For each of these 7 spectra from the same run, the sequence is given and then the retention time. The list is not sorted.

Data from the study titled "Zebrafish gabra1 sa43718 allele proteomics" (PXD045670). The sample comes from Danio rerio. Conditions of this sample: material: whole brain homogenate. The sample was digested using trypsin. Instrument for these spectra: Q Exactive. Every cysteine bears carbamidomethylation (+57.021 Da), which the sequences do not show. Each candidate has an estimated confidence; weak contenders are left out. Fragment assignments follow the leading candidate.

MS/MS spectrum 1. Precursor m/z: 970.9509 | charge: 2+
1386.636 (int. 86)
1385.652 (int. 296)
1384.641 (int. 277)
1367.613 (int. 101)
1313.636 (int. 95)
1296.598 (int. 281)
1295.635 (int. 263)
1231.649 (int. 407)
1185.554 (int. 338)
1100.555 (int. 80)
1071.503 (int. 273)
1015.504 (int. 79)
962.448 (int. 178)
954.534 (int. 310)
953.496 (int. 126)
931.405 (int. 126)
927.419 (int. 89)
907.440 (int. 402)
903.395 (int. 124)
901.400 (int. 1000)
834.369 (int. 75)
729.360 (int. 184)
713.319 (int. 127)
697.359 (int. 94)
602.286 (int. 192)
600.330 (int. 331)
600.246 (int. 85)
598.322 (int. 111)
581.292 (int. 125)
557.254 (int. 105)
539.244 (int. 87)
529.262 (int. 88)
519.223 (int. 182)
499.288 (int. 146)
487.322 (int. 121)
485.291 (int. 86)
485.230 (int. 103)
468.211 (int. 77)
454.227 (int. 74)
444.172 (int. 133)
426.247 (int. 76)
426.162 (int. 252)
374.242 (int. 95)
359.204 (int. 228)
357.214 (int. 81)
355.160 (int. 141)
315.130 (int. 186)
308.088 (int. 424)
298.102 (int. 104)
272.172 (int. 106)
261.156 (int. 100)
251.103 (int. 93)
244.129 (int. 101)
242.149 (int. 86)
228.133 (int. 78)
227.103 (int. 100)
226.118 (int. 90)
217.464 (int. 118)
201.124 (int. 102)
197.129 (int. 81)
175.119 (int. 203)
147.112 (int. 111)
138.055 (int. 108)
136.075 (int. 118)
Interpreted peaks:
m/z 175.119: y1
m/z 272.172: y2
m/z 298.102: b3-18
m/z 315.130: internal-GEQ
m/z 359.204: y3
m/z 426.162: b4-18
m/z 444.172: b4
m/z 529.262: a5
m/z 539.244: b5-18
m/z 557.254: b5
m/z 602.286: y5
m/z 901.400: y8
m/z 927.419: b9
m/z 962.448: parent-17^2
m/z 1071.503: y10
m/z 1185.554: y11
m/z 1296.598: y12-17
m/z 1367.613: y13-17
m/z 1384.641: y13
m/z 1385.652: y13 M+1
Top hit: EGEQIAQNGLPSDQDSPR
Chance of being right: 99%
Elution time: 123.6 minutes

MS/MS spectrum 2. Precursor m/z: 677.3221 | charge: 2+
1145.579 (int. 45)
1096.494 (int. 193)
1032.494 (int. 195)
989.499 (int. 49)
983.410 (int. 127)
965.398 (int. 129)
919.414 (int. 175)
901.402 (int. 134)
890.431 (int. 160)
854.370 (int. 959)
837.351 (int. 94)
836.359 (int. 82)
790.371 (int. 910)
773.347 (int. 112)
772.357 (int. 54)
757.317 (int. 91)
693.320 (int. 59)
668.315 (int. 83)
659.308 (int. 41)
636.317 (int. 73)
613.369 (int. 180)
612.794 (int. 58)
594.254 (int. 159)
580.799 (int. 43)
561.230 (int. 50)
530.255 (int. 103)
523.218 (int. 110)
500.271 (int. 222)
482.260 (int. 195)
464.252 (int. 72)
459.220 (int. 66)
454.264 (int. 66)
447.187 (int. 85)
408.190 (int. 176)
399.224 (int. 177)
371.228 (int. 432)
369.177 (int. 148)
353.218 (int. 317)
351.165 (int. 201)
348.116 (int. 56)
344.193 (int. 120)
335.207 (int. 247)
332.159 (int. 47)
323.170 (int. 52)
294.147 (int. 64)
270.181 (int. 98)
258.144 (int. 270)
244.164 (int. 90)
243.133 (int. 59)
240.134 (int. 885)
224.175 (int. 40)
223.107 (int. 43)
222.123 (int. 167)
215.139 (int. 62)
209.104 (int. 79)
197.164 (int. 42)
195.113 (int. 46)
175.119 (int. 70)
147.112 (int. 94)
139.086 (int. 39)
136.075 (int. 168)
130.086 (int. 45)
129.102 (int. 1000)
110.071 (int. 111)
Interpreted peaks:
m/z 129.102: y1-18
m/z 130.086: y1-17
m/z 136.075: imm. Y
m/z 147.112: y1
m/z 215.139: internal-LE-28
m/z 240.134: b2-18
m/z 243.133: internal-LE
m/z 258.144: b2
m/z 294.147: y2
m/z 332.159: internal-PYA
m/z 344.193: y3-64
m/z 353.218: b3-18
m/z 371.228: b3
m/z 408.190: y3
m/z 447.187: internal-PYAD
m/z 459.220: y4-64
m/z 482.260: b4-18
m/z 500.271: b4
m/z 523.218: y4
m/z 530.255: y5-64
m/z 561.230: internal-PYADN
m/z 580.799: y10-64^2
m/z 594.254: y5
m/z 612.794: y10^2
m/z 668.315: parent-18^2
m/z 693.320: y6-64
m/z 757.317: y6
m/z 790.371: y7-64
m/z 836.359: y7-18
m/z 837.351: y7-17
m/z 854.370: y7
m/z 919.414: y8-64
m/z 965.398: y8-18
m/z 983.410: y8
m/z 1032.494: y9-64
m/z 1096.494: y9
Top hit: EKLEPYADNM(+15.99)K
Chance of being right: 99%
Elution time: 86.5 minutes

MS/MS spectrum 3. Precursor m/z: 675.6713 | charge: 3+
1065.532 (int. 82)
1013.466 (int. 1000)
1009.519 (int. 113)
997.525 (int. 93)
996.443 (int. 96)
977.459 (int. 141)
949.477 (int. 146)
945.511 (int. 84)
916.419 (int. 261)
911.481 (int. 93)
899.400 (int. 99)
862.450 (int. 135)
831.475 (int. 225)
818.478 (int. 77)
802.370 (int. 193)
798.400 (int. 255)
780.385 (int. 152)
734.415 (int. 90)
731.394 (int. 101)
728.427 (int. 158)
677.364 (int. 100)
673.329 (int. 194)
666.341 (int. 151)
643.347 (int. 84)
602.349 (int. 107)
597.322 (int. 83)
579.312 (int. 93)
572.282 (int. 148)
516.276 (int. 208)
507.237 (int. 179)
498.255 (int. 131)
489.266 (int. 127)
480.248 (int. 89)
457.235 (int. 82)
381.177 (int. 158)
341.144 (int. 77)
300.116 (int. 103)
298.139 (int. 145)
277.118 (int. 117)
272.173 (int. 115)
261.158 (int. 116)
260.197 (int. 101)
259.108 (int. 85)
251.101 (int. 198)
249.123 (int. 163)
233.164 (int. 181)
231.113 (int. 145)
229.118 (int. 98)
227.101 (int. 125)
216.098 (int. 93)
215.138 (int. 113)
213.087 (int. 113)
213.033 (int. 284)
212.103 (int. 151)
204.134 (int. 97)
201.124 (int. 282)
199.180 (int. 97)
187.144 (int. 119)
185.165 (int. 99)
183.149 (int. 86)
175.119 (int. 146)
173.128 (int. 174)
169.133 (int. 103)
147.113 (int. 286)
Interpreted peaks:
m/z 169.133: a2
m/z 175.119: y1
m/z 298.139: internal-PEA
m/z 341.144: internal-PNE
m/z 480.248: b5-18
m/z 498.255: b5
m/z 507.237: y8^2
m/z 572.282: y4
m/z 579.312: b6-18
m/z 597.322: b6
m/z 666.341: b7-18
m/z 673.329: y5
m/z 780.385: b8-18
m/z 798.400: b8
m/z 802.370: y6
m/z 911.481: b9
m/z 916.419: y7
m/z 996.443: y8-17
m/z 1013.466: y8
Top hit: VPEATVSNLTPNETYSFR
Chance of being right: 98%
Elution time: 155.4 minutes

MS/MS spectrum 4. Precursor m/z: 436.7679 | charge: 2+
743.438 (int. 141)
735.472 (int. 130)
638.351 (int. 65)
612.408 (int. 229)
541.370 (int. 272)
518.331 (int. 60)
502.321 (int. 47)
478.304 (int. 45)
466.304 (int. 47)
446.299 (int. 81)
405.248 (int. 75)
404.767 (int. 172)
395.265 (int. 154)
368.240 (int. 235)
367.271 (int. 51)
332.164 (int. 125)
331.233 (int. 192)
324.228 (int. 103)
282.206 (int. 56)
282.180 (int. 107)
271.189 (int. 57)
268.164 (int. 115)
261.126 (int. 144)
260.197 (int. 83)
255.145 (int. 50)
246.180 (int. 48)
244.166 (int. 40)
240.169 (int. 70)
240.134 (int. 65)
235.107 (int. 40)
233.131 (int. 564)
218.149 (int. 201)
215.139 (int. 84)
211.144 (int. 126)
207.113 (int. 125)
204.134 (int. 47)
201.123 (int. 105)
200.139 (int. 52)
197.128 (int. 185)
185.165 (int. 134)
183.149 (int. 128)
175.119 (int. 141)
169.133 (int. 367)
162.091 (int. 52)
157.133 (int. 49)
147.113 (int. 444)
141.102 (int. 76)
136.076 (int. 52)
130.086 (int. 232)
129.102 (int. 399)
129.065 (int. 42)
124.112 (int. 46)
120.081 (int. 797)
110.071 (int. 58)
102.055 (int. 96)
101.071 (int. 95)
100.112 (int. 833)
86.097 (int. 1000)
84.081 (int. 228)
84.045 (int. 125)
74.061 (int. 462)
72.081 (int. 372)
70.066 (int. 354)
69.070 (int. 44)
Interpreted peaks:
m/z 70.066: imm. P
m/z 84.081: imm. K-17
m/z 86.097: imm. L/I
m/z 129.102: y1-18
m/z 130.086: y1-17
m/z 147.113: y1
m/z 197.128: b2-64
m/z 200.139: y2-18
m/z 201.123: y2-17
m/z 218.149: y2
m/z 233.131: a2
m/z 261.126: b2
m/z 268.164: b3-64
m/z 271.189: y5^2
m/z 282.180: internal-IAP
m/z 324.228: internal-PIL
m/z 331.233: y3
m/z 332.164: b3
m/z 395.265: internal-IAPI
m/z 404.767: parent-64^2
m/z 478.304: b5-64
m/z 541.370: y5
m/z 612.408: y6
Top hit: M(+15.99)IAPILAK
Chance of being right: 99%
Elution time: 120.6 minutes

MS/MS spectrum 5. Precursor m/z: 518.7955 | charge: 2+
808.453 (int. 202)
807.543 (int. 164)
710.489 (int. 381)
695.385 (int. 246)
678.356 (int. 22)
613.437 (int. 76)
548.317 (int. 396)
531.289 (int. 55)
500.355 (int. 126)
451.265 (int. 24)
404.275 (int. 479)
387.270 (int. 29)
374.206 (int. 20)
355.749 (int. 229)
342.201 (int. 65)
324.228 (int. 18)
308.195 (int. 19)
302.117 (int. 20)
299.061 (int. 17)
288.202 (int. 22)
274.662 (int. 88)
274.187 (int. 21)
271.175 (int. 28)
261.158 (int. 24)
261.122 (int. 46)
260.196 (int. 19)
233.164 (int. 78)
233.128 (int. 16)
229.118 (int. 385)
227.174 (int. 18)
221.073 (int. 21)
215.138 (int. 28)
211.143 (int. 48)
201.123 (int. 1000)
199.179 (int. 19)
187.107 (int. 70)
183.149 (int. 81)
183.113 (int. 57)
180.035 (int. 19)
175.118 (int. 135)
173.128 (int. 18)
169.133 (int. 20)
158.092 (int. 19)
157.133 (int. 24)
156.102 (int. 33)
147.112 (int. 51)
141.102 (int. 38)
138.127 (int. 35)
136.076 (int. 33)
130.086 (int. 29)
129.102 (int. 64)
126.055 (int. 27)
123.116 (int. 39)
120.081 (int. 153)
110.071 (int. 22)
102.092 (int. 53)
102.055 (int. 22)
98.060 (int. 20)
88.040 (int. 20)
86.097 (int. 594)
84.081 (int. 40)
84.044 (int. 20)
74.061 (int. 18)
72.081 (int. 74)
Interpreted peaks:
m/z 86.097: imm. L/I
m/z 88.040: a1
m/z 120.081: imm. F
m/z 136.076: imm. Y
m/z 158.092: y1-17
m/z 175.118: y1
m/z 199.179: internal-IL-28
m/z 201.123: a2
m/z 227.174: internal-IL
m/z 229.118: b2
m/z 233.128: internal-PY-28
m/z 233.164: internal-LF-28
m/z 261.122: internal-PY
m/z 261.158: internal-LF
m/z 271.175: y2-17
m/z 274.662: y4^2
m/z 288.202: y2
m/z 342.201: b3
m/z 374.206: internal-PYI
m/z 451.265: y3
m/z 531.289: y4-17
m/z 548.317: y4
m/z 678.356: y5-17
m/z 695.385: y5
Top hit: DILFPYIR
Chance of being right: 99%
Elution time: 172.8 minutes

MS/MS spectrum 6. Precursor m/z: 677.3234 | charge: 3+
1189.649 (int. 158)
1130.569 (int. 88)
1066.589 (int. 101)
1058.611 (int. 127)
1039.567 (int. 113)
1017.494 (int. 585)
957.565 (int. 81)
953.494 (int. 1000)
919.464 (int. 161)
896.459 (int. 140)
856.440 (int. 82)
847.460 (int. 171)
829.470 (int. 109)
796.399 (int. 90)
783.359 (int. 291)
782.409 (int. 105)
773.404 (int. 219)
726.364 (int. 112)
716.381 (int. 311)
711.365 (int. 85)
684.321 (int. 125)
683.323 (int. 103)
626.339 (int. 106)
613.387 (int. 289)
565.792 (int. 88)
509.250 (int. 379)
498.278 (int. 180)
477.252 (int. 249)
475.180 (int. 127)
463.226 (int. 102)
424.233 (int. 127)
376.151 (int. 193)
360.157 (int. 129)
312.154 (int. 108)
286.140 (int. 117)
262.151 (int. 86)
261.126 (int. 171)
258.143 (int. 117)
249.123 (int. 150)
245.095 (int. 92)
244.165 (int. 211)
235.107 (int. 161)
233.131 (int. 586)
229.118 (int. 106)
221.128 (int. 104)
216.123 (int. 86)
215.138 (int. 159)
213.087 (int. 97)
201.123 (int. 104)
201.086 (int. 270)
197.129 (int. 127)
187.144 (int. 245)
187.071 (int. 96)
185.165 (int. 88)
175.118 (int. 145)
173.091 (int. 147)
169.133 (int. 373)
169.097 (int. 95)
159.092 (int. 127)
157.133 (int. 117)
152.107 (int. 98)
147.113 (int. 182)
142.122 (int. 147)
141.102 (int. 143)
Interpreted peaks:
m/z 175.118: y1
m/z 197.129: b2-64
m/z 233.131: a2
m/z 261.126: b2
m/z 262.151: y2
m/z 312.154: b3-64
m/z 376.151: b3
m/z 477.252: y8-64^2
m/z 498.278: y4
m/z 509.250: y8^2
m/z 565.792: y9^2
m/z 626.339: y5
m/z 773.404: y6
m/z 856.440: y7-64
m/z 953.494: y8-64
m/z 1017.494: y8
m/z 1130.569: y9
Top hit: M(+15.99)IDFETFLPM(+15.99)FQHVSR
Chance of being right: 99%
Elution time: 173.1 minutes

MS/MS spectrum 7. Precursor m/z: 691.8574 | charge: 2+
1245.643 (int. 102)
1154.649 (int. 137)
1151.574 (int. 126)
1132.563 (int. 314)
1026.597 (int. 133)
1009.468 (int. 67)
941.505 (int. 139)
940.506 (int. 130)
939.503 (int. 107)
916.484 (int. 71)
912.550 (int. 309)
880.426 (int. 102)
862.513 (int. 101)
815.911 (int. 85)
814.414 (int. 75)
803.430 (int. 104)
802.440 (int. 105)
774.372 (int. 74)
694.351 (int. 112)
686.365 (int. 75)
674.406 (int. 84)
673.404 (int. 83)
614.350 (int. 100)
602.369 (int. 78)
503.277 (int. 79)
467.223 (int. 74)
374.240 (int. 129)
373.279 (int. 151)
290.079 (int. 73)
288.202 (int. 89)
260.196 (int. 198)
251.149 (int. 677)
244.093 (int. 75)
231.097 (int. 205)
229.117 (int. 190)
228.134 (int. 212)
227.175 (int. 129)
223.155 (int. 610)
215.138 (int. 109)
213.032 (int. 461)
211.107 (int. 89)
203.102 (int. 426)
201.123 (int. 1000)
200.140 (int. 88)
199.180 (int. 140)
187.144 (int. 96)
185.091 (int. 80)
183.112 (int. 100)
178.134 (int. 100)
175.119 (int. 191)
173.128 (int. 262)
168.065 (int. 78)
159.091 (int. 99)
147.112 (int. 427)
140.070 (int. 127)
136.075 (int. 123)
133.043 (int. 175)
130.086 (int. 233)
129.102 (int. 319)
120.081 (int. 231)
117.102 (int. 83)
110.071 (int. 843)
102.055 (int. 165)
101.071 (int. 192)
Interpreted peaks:
m/z 102.055: imm. E
m/z 110.071: imm. H
m/z 129.102: y1-18
m/z 130.086: y1-17
m/z 147.112: y1
m/z 159.091: imm. W
m/z 223.155: a2
m/z 251.149: b2
m/z 260.196: y2
m/z 374.240: y3
m/z 467.223: b4
m/z 503.277: y4
m/z 694.351: b6
m/z 880.426: b7
m/z 916.484: y7
m/z 1009.468: b8
m/z 1132.563: y9
m/z 1245.643: y10
Top hit: HLTDLNWENLK
Chance of being right: 99%
Elution time: 150.3 minutes